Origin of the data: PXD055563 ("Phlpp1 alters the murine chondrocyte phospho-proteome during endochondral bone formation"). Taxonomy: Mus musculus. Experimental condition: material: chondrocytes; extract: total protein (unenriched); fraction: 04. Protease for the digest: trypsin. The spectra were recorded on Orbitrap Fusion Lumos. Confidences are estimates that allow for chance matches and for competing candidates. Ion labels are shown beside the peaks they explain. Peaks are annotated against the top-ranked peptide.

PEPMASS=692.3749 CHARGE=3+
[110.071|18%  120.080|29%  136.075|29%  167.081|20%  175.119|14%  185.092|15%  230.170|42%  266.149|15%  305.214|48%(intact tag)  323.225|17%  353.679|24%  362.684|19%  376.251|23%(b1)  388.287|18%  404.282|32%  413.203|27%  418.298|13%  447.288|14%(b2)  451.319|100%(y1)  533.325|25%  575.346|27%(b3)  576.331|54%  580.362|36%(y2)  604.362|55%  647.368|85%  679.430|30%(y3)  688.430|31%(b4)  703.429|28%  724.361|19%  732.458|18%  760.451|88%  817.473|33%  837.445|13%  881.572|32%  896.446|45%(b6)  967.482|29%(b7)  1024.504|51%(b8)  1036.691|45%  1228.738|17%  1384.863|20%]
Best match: (+304.21)-AAQLC(+47.98)GAGMAAVVEK(+304.21)
Certainty: 0.90
Modifications: a TMTpro tag on the N-terminus, trioxidation on C5 and a TMTpro tag on K15
Bond coverage: 10 of 14
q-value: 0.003
Precursor neutral mass: 2074.103 Da